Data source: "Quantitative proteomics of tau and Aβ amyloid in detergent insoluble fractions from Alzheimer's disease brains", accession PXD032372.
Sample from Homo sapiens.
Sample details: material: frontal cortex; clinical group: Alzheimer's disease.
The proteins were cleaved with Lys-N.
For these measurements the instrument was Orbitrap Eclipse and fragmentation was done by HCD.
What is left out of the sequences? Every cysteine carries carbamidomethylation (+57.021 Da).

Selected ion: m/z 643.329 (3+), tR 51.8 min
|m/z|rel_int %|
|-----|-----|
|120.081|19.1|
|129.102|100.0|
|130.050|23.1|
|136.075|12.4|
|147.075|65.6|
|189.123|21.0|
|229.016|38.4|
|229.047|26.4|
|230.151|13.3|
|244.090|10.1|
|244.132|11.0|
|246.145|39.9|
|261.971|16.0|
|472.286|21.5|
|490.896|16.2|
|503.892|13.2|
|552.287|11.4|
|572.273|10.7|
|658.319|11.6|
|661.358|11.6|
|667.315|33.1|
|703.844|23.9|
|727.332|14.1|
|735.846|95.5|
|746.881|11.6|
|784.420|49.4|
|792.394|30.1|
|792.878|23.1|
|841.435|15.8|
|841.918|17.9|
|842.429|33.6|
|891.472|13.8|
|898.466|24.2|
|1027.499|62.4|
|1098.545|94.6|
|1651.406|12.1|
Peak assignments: 147.075 y1 +Q, 246.145 y2 +V, 667.315 b11++, 735.846 b12++ +H, 792.394 b13++ +I, 841.918 b14++ +V, 891.472 b15++ +V, 130.050 y1-NH3, 658.319 b11-H2O++, 727.332 b12-NH3++
Peptide matches: {"KLM(+15.99)LPDTCRSDHIVVQ": "90%"}
Elemental formula: C81H138N24O26S2
Matched intensity: 33%
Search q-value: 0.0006
Source protein: AP-3 complex subunit beta-2 (AP3B2, Q13367)
Protein positions: 998-1013
Protein's organism: Homo sapiens